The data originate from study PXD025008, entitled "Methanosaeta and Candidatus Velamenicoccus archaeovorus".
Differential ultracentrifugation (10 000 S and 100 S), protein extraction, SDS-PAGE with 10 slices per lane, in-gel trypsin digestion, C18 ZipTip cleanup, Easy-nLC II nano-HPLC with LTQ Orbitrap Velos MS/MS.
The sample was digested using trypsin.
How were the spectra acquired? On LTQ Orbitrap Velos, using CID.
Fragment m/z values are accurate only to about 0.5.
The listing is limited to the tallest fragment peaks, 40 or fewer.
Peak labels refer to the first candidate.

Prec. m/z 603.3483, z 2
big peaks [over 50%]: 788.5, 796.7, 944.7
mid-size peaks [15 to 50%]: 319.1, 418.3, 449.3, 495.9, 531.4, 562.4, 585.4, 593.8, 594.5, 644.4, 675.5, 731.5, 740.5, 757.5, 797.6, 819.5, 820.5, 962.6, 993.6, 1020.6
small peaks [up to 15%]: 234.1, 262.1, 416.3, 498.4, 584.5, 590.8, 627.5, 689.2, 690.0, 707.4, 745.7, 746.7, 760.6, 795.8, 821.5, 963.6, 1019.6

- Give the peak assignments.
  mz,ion
449.3,y4
562.4,y5 +L
675.5,y6 +I
788.5,y7 +L
944.7,y9 +GV
262.1,b2 +NF
319.1,b3 +G
418.3,b4 +V
531.4,b5 +L
644.4,b6 +I
757.5,b7 +L
627.5,b6-NH3
740.5,b7-NH3
234.1,a2

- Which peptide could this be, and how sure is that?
  NFGVLILSTNK
Certainty: 0.99

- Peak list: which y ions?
  y4, y5, y6, y7 and y9.

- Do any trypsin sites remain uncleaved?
  No, none.

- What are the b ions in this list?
  b2, b3, b4, b5, b6 and b7.

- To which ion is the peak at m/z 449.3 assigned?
  The signal at m/z 449.3 is annotated y4: the last 4 residues (STNK), charge 1+.